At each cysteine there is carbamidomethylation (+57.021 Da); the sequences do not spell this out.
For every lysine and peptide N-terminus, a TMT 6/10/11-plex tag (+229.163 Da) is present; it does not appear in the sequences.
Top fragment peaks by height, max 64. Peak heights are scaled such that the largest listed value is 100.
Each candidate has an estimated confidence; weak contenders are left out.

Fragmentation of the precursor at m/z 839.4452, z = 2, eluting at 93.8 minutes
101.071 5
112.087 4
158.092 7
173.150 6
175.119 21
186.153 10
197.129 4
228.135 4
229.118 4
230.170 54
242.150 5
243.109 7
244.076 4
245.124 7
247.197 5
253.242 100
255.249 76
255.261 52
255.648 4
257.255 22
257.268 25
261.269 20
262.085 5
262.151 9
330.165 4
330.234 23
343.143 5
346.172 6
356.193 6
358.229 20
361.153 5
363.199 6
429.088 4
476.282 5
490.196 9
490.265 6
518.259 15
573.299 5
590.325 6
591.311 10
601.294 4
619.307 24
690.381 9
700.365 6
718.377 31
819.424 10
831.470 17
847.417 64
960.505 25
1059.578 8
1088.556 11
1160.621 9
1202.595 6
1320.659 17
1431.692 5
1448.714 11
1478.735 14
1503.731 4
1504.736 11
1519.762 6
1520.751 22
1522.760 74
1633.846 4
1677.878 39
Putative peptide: QCTVEIQNLTSR
Certainty: 0.99
Not ruled out: n/a
Chemical formula: C66[13C]4H121N20[15N]O24S | Calculated mass: 1676.8719 Da | Mass error: +2.4 ppm | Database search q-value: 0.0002 | Protein's organism: Cyprinodon variegatus | Neutral mass: 1676.876 Da
Peak annotations:
175.119  y1 +R
262.151  y2 +S
363.199  y3 +T
476.282  y4 +L
590.325  y5 +N
831.470  y7 +IQ
1059.578  y9 +VE
1160.621  y10 +T
1320.659  y11 +C
358.229  b1 +Q
518.259  b2 +C
619.307  b3 +T
718.377  b4 +V
847.417  b5 +E
960.505  b6 +I
1088.556  b7 +Q
1202.595  b8 +N
158.092  y1-NH3
245.124  y2-NH3
346.172  y3-NH3
573.299  y5-NH3
601.294  b3-H2O
700.365  b4-H2O
330.234  a1
490.265  a2
591.311  a3
690.381  a4
819.424  a5
1677.878  precursor
330.165  int(TVE)
343.143  int(CTV-H2O)
356.193  int(IQN)
361.153  int(CTV)
490.196  int(CTVE)
101.071  immonium Q
112.087  immonium R-NH3
230.170  tag ion

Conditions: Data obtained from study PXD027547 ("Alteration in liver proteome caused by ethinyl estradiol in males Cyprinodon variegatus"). Sample: Cyprinodon variegatus. Recorded for this sample: run type: fraction series; material: liver; sex: male; TMT mix: 5 ethinyl estradiol 100 ng/L pools and 5 solvent control (DMSO) pools; time: 7 days exposure. Enzyme used for proteolysis: trypsin. MS/MS acquired on LTQ Orbitrap Elite.